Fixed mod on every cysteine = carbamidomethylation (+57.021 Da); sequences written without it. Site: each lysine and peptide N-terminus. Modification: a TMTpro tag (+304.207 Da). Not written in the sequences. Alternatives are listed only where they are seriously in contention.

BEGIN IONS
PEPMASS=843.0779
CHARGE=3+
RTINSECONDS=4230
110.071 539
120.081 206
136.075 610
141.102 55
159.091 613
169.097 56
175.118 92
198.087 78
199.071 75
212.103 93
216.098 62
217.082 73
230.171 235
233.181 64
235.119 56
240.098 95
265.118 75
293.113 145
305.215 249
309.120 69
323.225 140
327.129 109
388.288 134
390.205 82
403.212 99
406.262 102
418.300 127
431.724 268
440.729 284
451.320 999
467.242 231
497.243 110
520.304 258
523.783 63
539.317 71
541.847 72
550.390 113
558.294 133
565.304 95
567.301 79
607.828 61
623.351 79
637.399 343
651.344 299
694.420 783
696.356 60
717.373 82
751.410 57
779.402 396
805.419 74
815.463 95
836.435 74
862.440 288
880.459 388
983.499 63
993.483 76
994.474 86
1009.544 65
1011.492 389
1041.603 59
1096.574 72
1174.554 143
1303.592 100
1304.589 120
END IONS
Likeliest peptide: TNMQTMYEQSEWGWK
Confidence: secure
Chemical formula: C100[13C]14H169N23[15N]4O33S2 | Precursor mass error: -2.0 ppm | Matched intensity: 62% | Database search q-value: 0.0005 | Taxon: Homo sapiens
Explained peaks:
- imm. Y, 136.075
- imm. W, 159.091
- internal QS-H2O, 198.087
- internal SE-H2O, 199.071
- internal QS, 216.098
- internal SE, 217.082
- internal YE-CO, 265.118
- internal YE, 293.113
- tag ion, 305.215
- b1, 406.262
- y1, 451.320
- b2, 520.304
- a3, 623.351
- y2, 637.399
- b3, 651.344
- y3, 694.420
- a4, 751.410
- b4, 779.402
- b5-H2O, 862.440
- b5, 880.459
- a6, 983.499
- b6-H2O, 993.483
- b6-NH3, 994.474
- y5, 1009.544
- b6, 1011.492
- y6, 1096.574
- b7, 1174.554
- b8, 1303.592
- b8 M+1, 1304.589

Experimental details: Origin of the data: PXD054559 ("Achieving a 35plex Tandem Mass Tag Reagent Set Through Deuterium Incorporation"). Species: Homo sapiens. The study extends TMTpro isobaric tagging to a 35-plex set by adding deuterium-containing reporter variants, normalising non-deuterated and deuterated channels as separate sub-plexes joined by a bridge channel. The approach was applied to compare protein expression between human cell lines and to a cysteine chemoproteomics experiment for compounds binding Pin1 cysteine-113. Experimental condition: material: cells. Digestion was done with trypsin. Fragmentation used: HCD.